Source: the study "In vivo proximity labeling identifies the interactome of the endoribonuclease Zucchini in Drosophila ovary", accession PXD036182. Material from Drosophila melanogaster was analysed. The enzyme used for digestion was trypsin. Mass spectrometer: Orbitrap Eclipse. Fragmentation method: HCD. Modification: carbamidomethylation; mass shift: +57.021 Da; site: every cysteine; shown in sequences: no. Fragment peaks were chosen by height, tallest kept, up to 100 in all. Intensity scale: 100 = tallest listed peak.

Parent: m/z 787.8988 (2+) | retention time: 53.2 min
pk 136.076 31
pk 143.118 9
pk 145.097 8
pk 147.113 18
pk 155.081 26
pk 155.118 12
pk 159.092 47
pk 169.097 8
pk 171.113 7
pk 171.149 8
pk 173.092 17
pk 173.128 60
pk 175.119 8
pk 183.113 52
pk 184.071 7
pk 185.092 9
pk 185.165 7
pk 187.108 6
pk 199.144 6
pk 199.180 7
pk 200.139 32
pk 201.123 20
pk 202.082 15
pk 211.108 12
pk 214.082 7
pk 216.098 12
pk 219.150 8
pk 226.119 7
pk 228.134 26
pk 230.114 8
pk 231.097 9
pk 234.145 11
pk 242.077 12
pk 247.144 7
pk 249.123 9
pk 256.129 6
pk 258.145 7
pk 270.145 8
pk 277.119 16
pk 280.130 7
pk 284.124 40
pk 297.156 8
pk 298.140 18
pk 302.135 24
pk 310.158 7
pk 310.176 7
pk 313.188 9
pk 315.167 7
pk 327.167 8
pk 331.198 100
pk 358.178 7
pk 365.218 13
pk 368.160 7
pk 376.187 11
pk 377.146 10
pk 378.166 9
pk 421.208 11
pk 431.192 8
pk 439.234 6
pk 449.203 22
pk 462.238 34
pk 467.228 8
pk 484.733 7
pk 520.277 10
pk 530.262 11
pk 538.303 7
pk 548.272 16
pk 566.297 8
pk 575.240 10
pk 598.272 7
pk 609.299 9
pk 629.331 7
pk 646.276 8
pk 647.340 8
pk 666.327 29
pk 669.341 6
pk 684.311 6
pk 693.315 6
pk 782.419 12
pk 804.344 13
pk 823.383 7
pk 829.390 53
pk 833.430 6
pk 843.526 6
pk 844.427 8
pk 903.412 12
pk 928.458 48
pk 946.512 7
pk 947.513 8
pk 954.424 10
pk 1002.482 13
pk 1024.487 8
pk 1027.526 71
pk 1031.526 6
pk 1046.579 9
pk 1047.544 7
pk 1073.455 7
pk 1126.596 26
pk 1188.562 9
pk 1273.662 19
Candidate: ATEFVVVYGFMPSK (confidence 99%)
Formula: C75H111N15O20S | Monoisotopic mass: 1573.7851 Da | Precursor mass error: -1.3 ppm | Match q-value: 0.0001 | Taxon: Drosophila melanogaster | Measured neutral mass: 1573.783 Da
Marked peaks: 147.113: y1; 234.145: y2; 331.198: y3; 462.238: y4; 666.327: y6; 829.390: y7; 928.458: y8; 1027.526: y9; 1126.596: y10; 1273.662: y11; 173.092: b2; 302.135: b3; 449.203: b4; 548.272: b5; 647.340: b6; 313.188: y3-H2O; 155.081: b2-H2O; 284.124: b3-H2O; 431.192: b4-H2O; 530.262: b5-H2O; 629.331: b6-H2O; 145.097: a2; 421.208: a4; 520.277: a5; 171.149: int(VV-CO); 185.092: int(PS); 199.144: int(VV); 219.150: int(FV-CO); 231.097: int(TE); 247.144: int(FV); 249.123: int(EF-CO); 277.119: int(EF); 358.178: int(EFV-H2O); 368.160: int(YGF); 376.187: int(EFV); 378.166: int(TEF); 467.228: int(VYGF); 136.076: immonium Y